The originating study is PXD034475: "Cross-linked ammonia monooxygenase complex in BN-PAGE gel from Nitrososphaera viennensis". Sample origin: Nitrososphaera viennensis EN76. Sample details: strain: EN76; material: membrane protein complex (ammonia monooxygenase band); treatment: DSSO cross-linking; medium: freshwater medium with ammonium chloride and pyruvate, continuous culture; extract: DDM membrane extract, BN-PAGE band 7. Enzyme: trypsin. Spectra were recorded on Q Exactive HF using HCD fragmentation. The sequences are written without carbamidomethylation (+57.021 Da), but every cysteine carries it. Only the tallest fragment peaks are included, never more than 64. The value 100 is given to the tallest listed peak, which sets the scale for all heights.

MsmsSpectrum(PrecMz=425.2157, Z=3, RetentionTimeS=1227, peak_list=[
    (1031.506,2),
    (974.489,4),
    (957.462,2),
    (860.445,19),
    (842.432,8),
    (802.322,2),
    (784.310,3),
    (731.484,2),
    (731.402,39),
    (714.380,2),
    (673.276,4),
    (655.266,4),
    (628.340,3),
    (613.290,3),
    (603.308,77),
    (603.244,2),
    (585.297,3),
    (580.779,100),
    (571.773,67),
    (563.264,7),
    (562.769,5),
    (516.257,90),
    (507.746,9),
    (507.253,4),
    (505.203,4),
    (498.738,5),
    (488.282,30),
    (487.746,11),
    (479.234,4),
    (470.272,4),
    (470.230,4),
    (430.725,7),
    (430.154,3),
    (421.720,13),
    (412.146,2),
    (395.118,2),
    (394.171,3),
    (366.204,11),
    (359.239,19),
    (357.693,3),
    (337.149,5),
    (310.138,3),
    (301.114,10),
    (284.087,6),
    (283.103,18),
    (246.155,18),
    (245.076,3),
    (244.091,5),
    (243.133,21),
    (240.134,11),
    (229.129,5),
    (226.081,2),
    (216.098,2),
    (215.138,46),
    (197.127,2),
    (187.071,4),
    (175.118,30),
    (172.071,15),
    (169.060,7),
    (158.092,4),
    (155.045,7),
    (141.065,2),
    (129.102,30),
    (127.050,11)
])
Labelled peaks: 158.092: y1-NH3; 169.060: int. EG-H2O; 172.071: int. GN; 175.118: y1; 187.071: int. EG; 215.138: a2; 216.098: int. NE-CO; 226.081: int. NE-H2O; 229.129: y2-NH3; 243.133: b2; 244.091: int. NE; 245.076: int. DE; 246.155: y2; 283.103: int. EGN-H2O; 301.114: int. EGN; 357.693: y6-NH3++; 359.239: y3; 366.204: y6++; 421.720: y7-H2O++; 430.154: int. EGNE; 430.725: y7++; 470.272: y4-H2O; 479.234: y8-NH3++; 487.746: y8++; 488.282: y4; 507.253: y9-H2O++; 507.746: y9-NH3++; 516.257: y9++; 571.773: y10-H2O++; 580.779: y10++; 585.297: y5-H2O; 603.308: y5; 714.380: y6-NH3; 731.402: y6; 842.432: y7-H2O; 860.445: y7; 957.462: y8-NH3; 974.489: y8; 1031.506: y9
Sequences that fit:
  IEGNEKDELAR | 99%
Modifications: none | Formula: C52H88N16O21 | Calculated monoisotopic mass: 1272.6310 Da | Precursor error: -4.5 ppm | Share of listed intensity explained: 85% | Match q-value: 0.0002 | Stretches of unproven order: none